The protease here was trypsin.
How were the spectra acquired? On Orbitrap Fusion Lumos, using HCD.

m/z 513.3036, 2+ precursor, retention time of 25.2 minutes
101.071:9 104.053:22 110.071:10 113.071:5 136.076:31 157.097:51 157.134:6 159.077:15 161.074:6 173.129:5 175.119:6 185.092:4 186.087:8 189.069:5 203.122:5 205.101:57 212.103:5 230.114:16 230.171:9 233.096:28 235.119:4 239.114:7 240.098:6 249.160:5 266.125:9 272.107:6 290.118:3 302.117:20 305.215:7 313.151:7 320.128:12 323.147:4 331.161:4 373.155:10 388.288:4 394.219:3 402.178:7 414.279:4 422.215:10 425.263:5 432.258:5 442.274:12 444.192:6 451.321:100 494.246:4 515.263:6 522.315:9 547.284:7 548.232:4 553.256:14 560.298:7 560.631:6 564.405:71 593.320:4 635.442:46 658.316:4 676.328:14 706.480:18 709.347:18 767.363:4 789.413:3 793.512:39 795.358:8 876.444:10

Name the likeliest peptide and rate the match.
TMSAALK[+304.2071] - confident

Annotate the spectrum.
451.321 = y1; 564.405 = y2; 635.442 = y3; 706.480 = y4; 793.512 = y5; 233.096 = b2; 320.128 = b3; 302.117 = b3-H2O; 373.155 = b4-H2O; 444.192 = b5-H2O; 205.101 = a2; 159.077 = int SA; 212.103 = int SAA-H2O; 230.114 = int SAA; 272.107 = int MSA-H2O; 290.118 = int MSA; 104.053 = imm M; 305.215 = intact tag

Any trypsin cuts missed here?
Count: 0.

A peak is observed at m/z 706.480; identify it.
Ion: y4. m/z: 706.480. Corresponds to the last 4 residues (AALK), charge 1+.

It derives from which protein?
Lipoamide acyltransferase component of branched-chain alpha-keto acid dehydrogenase complex, mitochondrial (Dbt, P53395), residues 266 to 272.

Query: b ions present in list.
b2 and b3.